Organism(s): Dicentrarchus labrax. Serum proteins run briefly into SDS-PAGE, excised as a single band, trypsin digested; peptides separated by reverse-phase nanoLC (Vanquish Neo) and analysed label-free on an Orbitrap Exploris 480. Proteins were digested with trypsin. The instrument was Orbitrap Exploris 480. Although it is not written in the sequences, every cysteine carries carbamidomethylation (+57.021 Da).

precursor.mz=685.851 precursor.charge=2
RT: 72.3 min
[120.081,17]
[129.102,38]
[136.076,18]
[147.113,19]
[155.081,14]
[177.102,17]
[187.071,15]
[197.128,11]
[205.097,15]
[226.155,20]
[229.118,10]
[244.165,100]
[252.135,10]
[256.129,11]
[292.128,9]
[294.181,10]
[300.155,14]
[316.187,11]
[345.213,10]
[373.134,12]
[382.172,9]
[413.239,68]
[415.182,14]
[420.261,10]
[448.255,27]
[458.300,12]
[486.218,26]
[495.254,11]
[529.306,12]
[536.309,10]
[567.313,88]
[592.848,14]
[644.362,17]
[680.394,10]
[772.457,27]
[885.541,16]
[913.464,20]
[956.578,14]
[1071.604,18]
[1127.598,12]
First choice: GFSPASGSIPGPPVT, probability 85%; else none of these, probability 15%
Theoretical neutral mass: 1369.6878 Da
Neutral mass: 1369.687 Da
Specificity: one end was not made by the enzyme
Labelled peaks:
m/z 120.08: imm(F)
m/z 177.10: a2
m/z 205.10: b2
m/z 252.14: int. PGP
m/z 256.13: int. SPA
m/z 292.13: b3
m/z 294.18: int. PPV
m/z 316.19: y3
m/z 413.24: y4
m/z 448.26: int. PGPPV
m/z 567.31: y6
m/z 680.39: y7